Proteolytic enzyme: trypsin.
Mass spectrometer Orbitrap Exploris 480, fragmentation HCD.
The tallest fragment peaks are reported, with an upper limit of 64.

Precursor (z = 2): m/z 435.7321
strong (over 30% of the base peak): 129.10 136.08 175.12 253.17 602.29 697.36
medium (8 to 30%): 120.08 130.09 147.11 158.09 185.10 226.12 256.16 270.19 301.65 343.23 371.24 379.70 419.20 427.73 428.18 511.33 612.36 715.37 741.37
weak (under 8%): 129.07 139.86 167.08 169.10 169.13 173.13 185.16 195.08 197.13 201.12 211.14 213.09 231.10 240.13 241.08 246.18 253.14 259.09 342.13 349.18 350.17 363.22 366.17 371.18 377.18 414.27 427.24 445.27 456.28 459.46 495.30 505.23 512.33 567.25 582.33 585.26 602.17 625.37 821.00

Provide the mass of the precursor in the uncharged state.
In daltons, 869.450, from (m/z − 1.00728) × 2.

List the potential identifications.
EETPAPVK
Posterior probability: 99%

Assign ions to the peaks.
y1-H2O 129.10 | y1-NH3 130.09 | y1 147.11 | a2 231.10 | b2-H2O 241.08 | y2 246.18 | y5++ 256.16 | b2 259.09 | b3-H2O 342.13 | y3 343.23 | y4 414.27 | y5 511.33 | y6 612.36